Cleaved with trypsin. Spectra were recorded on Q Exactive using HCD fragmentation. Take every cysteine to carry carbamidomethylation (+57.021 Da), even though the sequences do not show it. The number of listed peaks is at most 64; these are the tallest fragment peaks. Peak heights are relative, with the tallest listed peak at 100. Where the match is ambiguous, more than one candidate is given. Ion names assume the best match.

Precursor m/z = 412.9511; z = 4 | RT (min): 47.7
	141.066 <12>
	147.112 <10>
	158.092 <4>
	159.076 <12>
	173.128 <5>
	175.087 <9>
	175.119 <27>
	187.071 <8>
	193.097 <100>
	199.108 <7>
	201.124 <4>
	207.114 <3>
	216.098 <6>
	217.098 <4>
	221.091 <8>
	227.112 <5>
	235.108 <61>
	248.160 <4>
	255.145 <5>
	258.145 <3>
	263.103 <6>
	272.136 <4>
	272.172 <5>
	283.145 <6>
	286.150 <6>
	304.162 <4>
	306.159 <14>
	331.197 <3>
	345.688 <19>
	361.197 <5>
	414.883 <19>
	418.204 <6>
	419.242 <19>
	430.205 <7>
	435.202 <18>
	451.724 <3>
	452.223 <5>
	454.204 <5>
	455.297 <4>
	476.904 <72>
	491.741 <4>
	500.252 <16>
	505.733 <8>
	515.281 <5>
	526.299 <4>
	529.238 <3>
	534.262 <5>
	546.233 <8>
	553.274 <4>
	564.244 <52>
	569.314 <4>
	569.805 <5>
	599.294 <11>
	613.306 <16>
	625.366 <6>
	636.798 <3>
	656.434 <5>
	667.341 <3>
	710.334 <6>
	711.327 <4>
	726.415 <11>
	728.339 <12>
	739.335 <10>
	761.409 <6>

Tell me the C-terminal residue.
The residue is arginine (R).

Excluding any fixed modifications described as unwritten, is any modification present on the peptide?
Nope.

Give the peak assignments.
y1 +R: 175.119
y2 +P: 272.172
y3 +F: 419.242
y4 +D: 534.262
y5^2+ +R: 345.688
y7^2+ +PD: 451.724
y8^2+ +P: 500.252
y10^3+ +SR: 414.883
y12^3+ +GE: 476.904
b2 +GY: 221.091
y1-17: 158.092
y2-17: 255.145
y8-17^2+: 491.741
y10-17^2+: 613.306
a2: 193.097
GE-28 internal: 159.076
GE internal: 187.071
DF-28 internal: 235.108
DF internal: 263.103
DR internal: 272.136
GESR internal: 430.205
PPDRDF internal: 728.339

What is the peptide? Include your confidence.
GYGESRPPDRDFPR
Confidence: 99%